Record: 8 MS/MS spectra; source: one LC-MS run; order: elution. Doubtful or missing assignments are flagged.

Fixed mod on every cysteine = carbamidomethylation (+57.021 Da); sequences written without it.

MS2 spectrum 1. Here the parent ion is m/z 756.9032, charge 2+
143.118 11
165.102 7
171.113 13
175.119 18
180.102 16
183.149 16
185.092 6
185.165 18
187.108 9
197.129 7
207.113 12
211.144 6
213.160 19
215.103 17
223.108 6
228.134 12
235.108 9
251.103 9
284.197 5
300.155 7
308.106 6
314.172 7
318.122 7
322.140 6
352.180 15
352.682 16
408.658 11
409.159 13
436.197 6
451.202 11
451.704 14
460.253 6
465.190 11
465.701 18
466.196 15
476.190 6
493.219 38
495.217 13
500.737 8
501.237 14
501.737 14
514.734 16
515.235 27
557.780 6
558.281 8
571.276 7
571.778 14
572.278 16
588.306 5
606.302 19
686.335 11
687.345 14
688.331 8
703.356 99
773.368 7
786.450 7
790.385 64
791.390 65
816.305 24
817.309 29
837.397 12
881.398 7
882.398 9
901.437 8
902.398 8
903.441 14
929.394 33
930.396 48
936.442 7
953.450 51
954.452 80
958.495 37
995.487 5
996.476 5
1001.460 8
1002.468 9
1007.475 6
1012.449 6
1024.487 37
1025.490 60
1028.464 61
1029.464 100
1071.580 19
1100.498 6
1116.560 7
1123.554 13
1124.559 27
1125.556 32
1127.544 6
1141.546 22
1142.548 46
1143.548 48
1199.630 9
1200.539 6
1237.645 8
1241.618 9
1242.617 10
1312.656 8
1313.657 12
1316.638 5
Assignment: DVVQLGDVVQGVER
Certainty: highly likely, 90%
Competing matches: none
Fragment annotation: 175.119 [y1 +R]; 460.253 [y4 +GVE]; 588.306 [y5 +Q]; 786.450 [y7 +VV]; 958.495 [y9 +GD]; 1071.580 [y10 +L]; 1199.630 [y11 +Q]; 215.103 [b2 +DV]; 314.172 [b3 +V]; 571.276 [y5-17]; 187.108 [a2]
Probable co-eluting peptide: FCQQHDIVIVAYSPLGTCR/3 at m/z 755.37, with 308.106 [b2]; 436.197 [y3]; 493.219 [y4]; 606.302 [y5]; 703.356 [y6]; 790.385 [y7]; 816.305 [b6]; 929.394 [b7]; 953.450 [y8]; 1024.487 [y9]; 1028.464 [b8]; 1123.554 [y10]; 1141.546 [b9]

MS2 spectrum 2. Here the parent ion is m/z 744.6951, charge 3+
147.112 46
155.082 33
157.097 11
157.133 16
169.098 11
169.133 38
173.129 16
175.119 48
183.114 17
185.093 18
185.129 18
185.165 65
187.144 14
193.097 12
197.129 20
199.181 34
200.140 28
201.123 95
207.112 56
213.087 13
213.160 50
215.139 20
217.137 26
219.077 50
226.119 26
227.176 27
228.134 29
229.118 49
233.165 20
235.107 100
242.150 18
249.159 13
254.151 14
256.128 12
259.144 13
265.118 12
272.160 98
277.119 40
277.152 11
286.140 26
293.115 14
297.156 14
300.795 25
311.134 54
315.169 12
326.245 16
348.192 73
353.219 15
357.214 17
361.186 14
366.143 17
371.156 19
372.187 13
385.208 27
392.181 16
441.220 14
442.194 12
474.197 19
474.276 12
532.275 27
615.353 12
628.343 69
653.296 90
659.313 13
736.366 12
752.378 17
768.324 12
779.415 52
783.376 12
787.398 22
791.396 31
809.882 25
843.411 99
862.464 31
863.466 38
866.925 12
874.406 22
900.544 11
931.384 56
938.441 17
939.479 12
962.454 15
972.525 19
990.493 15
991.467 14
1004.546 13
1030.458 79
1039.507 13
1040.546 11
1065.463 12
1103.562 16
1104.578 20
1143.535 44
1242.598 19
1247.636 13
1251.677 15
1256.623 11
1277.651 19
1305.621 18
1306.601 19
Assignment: [-17.0265]-QLFEIDSVDTEGKGDIQQAR
Certainty: more likely than not, 80%
Competing matches: DLYANTVLSGGTTM[+15.9949]YPGIADR as its M+1 isotope (less likely, 15%)
Different peptides fit this precursor.
Fragment annotation (first sequence): 175.119 [y1 +R]; 615.353 [y5]; 787.398 [y7 +GD]; 972.525 [y9 +GK]; 659.313 [y12^2 +DTE]; 752.378 [y14^2 +SV]; 809.882 [y15^2 +D]; 372.187 [b3 +[-17.0265]-QLF]; 1030.458 [b9]; 385.208 [y7-18^2]; 207.112 [b2-18]; 197.129 [a2]

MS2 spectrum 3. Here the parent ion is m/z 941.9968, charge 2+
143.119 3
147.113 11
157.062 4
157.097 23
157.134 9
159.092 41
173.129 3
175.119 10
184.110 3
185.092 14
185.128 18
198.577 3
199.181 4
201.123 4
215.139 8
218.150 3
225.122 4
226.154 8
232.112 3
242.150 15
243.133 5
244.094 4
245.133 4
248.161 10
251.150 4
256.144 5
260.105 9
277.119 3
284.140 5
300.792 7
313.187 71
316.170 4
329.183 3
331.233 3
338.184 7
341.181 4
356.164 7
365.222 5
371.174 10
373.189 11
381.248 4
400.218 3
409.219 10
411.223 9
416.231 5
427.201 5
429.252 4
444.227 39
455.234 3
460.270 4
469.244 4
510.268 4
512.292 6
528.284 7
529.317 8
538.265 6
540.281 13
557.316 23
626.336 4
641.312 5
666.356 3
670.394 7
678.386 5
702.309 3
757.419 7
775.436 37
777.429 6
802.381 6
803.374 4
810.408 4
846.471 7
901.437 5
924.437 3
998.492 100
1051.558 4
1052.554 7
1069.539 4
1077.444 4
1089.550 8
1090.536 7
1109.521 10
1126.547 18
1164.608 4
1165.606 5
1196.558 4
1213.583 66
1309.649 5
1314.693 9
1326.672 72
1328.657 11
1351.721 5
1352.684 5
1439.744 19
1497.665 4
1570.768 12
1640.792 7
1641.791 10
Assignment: ALQMILSQPVTYEAYR
Certainty: highly likely, 90%
Competing matches: none
Fragment annotation: 175.119 [y1 +R]; 338.184 [y2 +Y]; 409.219 [y3 +A]; 538.265 [y4 +E]; 802.381 [y6 +TY]; 901.437 [y7 +V]; 998.492 [y8 +P]; 1126.547 [y9 +Q]; 1213.583 [y10 +S]; 1326.672 [y11 +L]; 1439.744 [y12 +I]; 1570.768 [y13 +M]; 185.128 [b2 +AL]; 313.187 [b3 +Q]; 444.227 [b4 +M]; 557.316 [b5 +I]; 670.394 [b6 +L]; 757.419 [b7 +S]; 1109.521 [y9-17]; 1196.558 [y10-17]; 1309.649 [y11-17]; 427.201 [b4-17]; 540.281 [b5-17]; 1165.606 [b11-17]; 157.134 [a2]; 416.231 [a4]; 529.317 [a5]; 173.129 [internal LS-28]; 201.123 [internal LS]; 232.112 [internal QM-28]; 242.150 [internal LQ]; 245.133 [internal MI]; 260.105 [internal QM]; 329.183 [internal LSQ]; 373.189 [internal LQM]

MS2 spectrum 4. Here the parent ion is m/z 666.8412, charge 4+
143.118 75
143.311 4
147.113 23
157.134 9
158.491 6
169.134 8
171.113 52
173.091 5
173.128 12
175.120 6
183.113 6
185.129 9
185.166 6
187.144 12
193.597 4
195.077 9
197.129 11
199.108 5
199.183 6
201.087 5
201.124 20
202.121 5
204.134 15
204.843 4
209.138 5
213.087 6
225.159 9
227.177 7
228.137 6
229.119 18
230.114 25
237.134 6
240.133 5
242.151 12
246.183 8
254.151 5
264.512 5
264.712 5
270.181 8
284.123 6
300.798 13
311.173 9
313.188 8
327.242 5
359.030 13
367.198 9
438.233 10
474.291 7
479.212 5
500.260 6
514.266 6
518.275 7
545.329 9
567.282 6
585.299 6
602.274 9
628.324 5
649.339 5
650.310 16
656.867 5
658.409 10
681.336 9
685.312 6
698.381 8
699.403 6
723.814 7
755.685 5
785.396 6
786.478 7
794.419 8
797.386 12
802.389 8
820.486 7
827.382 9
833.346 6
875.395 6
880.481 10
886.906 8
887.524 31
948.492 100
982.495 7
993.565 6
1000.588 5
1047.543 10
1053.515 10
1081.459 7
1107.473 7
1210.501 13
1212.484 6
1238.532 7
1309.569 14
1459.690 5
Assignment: LGALSGAGALSLATYGAHGAQFPDAYGK
Certainty: highly likely, 90%
Competing matches: none
Fragment annotation: 147.113 [y1 +K]; 204.134 [y2 +G]; 367.198 [y3 +Y]; 438.233 [y4 +A]; 650.310 [y6 +PD]; 797.386 [y7 +F]; 1053.515 [y10 +GAQ]; 827.382 [y16^2]; 171.113 [b2 +LG]; 242.151 [b3 +A]; 698.381 [b9]; 880.481 [b11-18]; 993.565 [b12-18]; 1047.543 [b23-18^2]; 143.118 [a2]; 284.123 [internal PDA]; 313.188 [internal AGAL]

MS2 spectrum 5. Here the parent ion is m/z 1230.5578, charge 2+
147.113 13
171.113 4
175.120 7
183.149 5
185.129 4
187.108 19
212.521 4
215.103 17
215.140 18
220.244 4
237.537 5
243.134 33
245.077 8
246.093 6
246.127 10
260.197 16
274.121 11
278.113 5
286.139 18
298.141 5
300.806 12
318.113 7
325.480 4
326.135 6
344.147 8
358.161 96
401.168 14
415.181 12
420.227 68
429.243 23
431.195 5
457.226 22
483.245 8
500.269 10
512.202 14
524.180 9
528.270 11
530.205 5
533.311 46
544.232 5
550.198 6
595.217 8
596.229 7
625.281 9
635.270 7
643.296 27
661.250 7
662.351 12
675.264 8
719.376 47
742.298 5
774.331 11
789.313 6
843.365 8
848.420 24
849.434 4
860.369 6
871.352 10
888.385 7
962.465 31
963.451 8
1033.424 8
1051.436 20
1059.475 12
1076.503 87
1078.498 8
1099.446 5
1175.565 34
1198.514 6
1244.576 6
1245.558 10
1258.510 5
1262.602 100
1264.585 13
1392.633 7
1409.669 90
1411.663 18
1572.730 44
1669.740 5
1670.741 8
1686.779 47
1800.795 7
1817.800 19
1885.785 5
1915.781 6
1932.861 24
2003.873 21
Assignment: LEDVADMNYFSVNNEGEICIK
Certainty: almost certain, 99%
Competing matches: none
Fragment annotation: 147.113 [y1 +K]; 260.197 [y2 +I]; 420.227 [y3 +C]; 533.311 [y4 +I]; 662.351 [y5 +E]; 719.376 [y6 +G]; 848.420 [y7 +E]; 962.465 [y8 +N]; 1076.503 [y9 +N]; 1175.565 [y10 +V]; 1262.602 [y11 +S]; 1409.669 [y12 +F]; 1572.730 [y13 +Y]; 1686.779 [y14 +N]; 1817.800 [y15 +M]; 1932.861 [y16 +D]; 2003.873 [y17 +A]; 243.134 [b2 +LE]; 358.161 [b3 +D]; 457.226 [b4 +V]; 528.270 [b5 +A]; 643.296 [b6 +D]; 774.331 [b7 +M]; 888.385 [b8 +N]; 1051.436 [b9 +Y]; 1198.514 [b10 +F]; 1059.475 [y9-17]; 1244.576 [y11-18]; 1245.558 [y11-17]; 1392.633 [y12-17]; 1669.740 [y14-17]; 1800.795 [y15-17]; 625.281 [b6-18]; 871.352 [b8-17]; 1033.424 [b9-18]; 215.140 [a2]; 500.269 [a5]; 171.113 [internal VA]; 187.108 [internal SV]; 215.103 [internal DV]; 245.077 [internal ED]; 246.127 [internal IC-28]; 274.121 [internal IC]; 278.113 [internal NY]; 286.139 [internal DVA]; 318.113 [internal ADM]; 326.135 [internal EDV-18]; 344.147 [internal EDV]; 401.168 [internal DVAD]; 415.181 [internal EDVA]; 524.180 [internal DMNY]; 1670.741 [y14-17 13C]

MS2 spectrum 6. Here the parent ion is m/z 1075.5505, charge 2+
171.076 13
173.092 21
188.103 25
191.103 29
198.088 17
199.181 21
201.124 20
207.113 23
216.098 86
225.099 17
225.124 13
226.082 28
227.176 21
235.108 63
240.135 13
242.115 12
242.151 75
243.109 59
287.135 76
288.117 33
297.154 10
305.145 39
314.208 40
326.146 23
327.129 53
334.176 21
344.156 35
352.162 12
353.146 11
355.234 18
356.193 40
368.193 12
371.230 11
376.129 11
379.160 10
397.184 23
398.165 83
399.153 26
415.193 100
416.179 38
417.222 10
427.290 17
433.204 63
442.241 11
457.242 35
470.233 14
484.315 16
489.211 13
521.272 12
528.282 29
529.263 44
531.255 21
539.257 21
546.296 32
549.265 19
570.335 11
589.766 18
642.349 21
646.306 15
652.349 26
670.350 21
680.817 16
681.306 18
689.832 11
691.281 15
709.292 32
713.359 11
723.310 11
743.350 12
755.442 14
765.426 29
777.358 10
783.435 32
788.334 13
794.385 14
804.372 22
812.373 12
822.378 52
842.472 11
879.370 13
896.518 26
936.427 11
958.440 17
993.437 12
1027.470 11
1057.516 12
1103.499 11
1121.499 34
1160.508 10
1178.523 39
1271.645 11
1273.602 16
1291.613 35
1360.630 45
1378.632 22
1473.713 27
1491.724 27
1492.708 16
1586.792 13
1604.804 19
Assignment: YAVGSACIGGGQGISLIIQNTA
Certainty: almost certain, 99%
Competing matches: none
Fragment annotation: 191.103 [y2 +TA]; 305.145 [y3 +N]; 433.204 [y4 +Q]; 546.296 [y5 +I]; 235.108 [b2 +YA]; 334.176 [b3 +V]; 549.265 [b6 +GSA]; 709.292 [b7 +C]; 822.378 [b8 +I]; 936.427 [b10 +GG]; 993.437 [b11 +G]; 1121.499 [b12 +Q]; 1178.523 [b13 +G]; 1291.613 [b14 +I]; 1378.632 [b15 +S]; 1491.724 [b16 +L]; 1604.804 [b17 +I]; 173.092 [y2-18]; 287.135 [y3-18]; 288.117 [y3-17]; 415.193 [y4-18]; 416.179 [y4-17]; 528.282 [y5-18]; 529.263 [y5-17]; 642.349 [y6-17]; 842.472 [y8-17]; 531.255 [b6-18]; 691.281 [b7-18]; 804.372 [b8-18]; 1103.499 [b12-18]; 1160.508 [b13-18]; 1273.602 [b14-18]; 1360.630 [b15-18]; 1473.713 [b16-18]; 1586.792 [b17-18]; 207.113 [a2]; 521.272 [a6]; 681.306 [a7]; 794.385 [a8]; 188.103 [internal NT-28]; 198.088 [internal NT-18]; 199.181 [internal LI-28]; 201.124 [internal IS]; 216.098 [internal NT]; 227.176 [internal LI]; 242.151 [internal IQ]; 243.109 [internal QN]; 314.208 [internal ISL]; 326.146 [internal QNT-18]; 344.156 [internal QNT]; 355.234 [internal IIQ]; 356.193 [internal IQN]; 371.230 [internal GISL]; 376.129 [internal GSAC]; 427.290 [internal ISLI]; 457.242 [internal IQNT]

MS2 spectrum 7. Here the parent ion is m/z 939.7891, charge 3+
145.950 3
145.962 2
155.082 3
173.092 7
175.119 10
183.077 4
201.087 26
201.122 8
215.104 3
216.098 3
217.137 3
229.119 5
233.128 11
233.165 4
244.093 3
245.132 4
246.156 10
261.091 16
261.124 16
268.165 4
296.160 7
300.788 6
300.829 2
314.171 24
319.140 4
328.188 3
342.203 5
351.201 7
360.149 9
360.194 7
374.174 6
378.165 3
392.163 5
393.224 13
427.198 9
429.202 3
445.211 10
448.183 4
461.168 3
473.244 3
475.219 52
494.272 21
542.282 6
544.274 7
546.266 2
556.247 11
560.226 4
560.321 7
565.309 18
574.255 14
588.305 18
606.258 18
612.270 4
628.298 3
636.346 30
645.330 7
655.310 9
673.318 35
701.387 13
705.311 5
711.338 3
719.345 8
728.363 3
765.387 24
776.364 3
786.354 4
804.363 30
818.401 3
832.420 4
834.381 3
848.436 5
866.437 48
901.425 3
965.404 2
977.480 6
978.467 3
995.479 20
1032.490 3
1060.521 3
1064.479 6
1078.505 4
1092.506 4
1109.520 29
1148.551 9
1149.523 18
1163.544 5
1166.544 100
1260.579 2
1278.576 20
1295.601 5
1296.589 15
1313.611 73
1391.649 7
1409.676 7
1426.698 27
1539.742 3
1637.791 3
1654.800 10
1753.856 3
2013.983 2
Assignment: EALMEVMPYVDILFGNETEAATFAR
Certainty: almost certain, 99%
Competing matches: none
Fragment annotation: 175.119 [y1 +R]; 246.156 [y2 +A]; 393.224 [y3 +F]; 494.272 [y4 +T]; 565.309 [y5 +A]; 636.346 [y6 +A]; 765.387 [y7 +E]; 866.437 [y8 +T]; 995.479 [y9 +E]; 1109.520 [y10 +N]; 1166.544 [y11 +G]; 1313.611 [y12 +F]; 1426.698 [y13 +L]; 1654.800 [y15 +DI]; 2013.983 [y18 +PYV]; 201.087 [b2 +EA]; 314.171 [b3 +L]; 445.211 [b4 +M]; 574.255 [b5 +E]; 673.318 [b6 +V]; 804.363 [b7 +M]; 901.425 [b8 +P]; 1064.479 [b9 +Y]; 1163.544 [b10 +V]; 1278.576 [b11 +D]; 1391.649 [b12 +I]; 1092.506 [y10-17]; 1149.523 [y11-17]; 1295.601 [y12-18]; 1296.589 [y12-17]; 1409.676 [y13-17]; 1637.791 [y15-17]; 183.077 [b2-18]; 296.160 [b3-18]; 427.198 [b4-18]; 556.247 [b5-18]; 655.310 [b6-18]; 786.354 [b7-18]; 173.092 [a2]; 645.330 [a6]; 776.364 [a7]; 201.122 [internal EV-28]; 215.104 [internal VD]; 216.098 [internal NE-28]; 217.137 [internal LM-28]; 229.119 [internal EV]; 233.128 [internal PY-28]; 244.093 [internal NE]; 245.132 [internal LM]; 261.091 [internal ME]; 261.124 [internal PY]; 319.140 [internal FGN]; 328.188 [internal VDI]; 342.203 [internal DIL]; 360.194 [internal PYV]; 374.174 [internal LME]; 378.165 [internal YVD]; 392.163 [internal MPY]; 448.183 [internal FGNE]; 473.244 [internal LMEV]; 475.219 [internal PYVD]; 588.305 [internal PYVDI]; 701.387 [internal PYVDIL]

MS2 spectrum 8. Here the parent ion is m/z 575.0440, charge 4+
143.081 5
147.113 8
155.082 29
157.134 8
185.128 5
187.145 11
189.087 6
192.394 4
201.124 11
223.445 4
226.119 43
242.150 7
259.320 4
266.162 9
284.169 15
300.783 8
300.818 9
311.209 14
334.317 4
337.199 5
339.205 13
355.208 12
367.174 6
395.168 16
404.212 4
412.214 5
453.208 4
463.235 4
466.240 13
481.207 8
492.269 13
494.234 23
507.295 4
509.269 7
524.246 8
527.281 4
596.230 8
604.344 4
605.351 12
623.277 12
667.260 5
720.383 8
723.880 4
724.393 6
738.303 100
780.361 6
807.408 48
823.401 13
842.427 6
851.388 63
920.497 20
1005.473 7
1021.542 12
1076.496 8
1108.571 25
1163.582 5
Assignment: AADHVEDLPGALSTLSDLHAHK
Certainty: almost certain, 99%
Competing matches: none
Fragment annotation: 147.113 [y1 +K]; 284.169 [y2 +H]; 355.208 [y3 +A]; 492.269 [y4 +H]; 605.351 [y5 +L]; 720.383 [y6 +D]; 807.408 [y7 +S]; 404.212 [y7^2]; 920.497 [y8 +L]; 1021.542 [y9 +T]; 1108.571 [y10 +S]; 723.880 [y14^2]; 143.081 [b2 +AA]; 395.168 [b4 +DH]; 494.234 [b5 +V]; 623.277 [b6 +E]; 738.303 [b7 +D]; 851.388 [b8 +L]; 1005.473 [b10 +PG]; 1076.496 [b11 +A]; 266.162 [y2-18]; 337.199 [y3-18]; 367.174 [a4]; 466.240 [a5]; 155.082 [internal PG]; 157.134 [internal AL-28]; 185.128 [internal AL]; 189.087 [internal ST]; 201.124 [internal LS]; 226.119 [internal PGA]; 242.150 [internal GAL]; 339.205 [internal LPGA]; 453.208 [internal SDLH]; 481.207 [internal DHVE]; 527.281 [internal PGALST]

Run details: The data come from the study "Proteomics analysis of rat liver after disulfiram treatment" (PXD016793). Organism of origin: Rattus norvegicus. Conditions of this sample: strain: Sprague-Dawley; material: liver; treatment: none (standard diet alone); dose: 0 mg/kg body weight; medium: standard diet; time: 12 weeks. Protease used: trypsin. Mass spectrometer Q Exactive, fragmentation HCD.